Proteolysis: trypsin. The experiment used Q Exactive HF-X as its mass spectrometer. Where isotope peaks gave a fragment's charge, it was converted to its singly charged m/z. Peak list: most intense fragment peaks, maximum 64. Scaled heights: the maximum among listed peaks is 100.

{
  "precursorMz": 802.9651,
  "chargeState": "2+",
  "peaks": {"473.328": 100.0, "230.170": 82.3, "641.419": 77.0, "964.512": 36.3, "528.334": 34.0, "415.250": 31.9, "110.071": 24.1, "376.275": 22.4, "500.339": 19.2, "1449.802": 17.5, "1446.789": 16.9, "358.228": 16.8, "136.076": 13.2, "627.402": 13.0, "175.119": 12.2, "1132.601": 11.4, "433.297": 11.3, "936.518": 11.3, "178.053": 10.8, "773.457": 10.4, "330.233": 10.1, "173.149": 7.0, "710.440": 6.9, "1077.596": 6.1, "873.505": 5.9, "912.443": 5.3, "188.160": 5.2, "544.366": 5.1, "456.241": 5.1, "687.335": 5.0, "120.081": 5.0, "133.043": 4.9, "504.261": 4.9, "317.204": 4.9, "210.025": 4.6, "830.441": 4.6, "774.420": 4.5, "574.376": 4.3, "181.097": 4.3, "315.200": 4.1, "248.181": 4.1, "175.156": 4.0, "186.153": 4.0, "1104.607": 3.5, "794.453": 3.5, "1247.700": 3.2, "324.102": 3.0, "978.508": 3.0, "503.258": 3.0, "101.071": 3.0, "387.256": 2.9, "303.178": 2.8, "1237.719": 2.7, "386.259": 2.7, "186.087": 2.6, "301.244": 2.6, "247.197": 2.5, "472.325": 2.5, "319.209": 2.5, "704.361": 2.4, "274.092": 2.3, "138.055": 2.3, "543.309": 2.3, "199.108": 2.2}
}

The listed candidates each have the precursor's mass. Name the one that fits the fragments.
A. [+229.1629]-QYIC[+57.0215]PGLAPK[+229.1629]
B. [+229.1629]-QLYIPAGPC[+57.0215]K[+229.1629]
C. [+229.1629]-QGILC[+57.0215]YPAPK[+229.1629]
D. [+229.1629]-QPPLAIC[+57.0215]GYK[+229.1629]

[+229.1629]-QGILC[+57.0215]YPAPK[+229.1629], candidate C.

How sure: very strong
Peak annotations: imm. Q (101.071); imm. C(cam) (133.043); imm. Y (136.076); cleaved tag (230.170); internal-C[+57.0215]Y (324.102); a1 (330.233); b1 (358.228); y1 (376.275); a2 (387.256); b2 (415.250); y2 (473.328); a3 (500.339); b3 (528.334); y3 (544.366); b4 (641.419); precursor-NH3^2+ (794.453); a6 (936.518); b6 (964.512); y7 (1077.596); a8 (1104.607); b8 (1132.601); y9 (1247.700)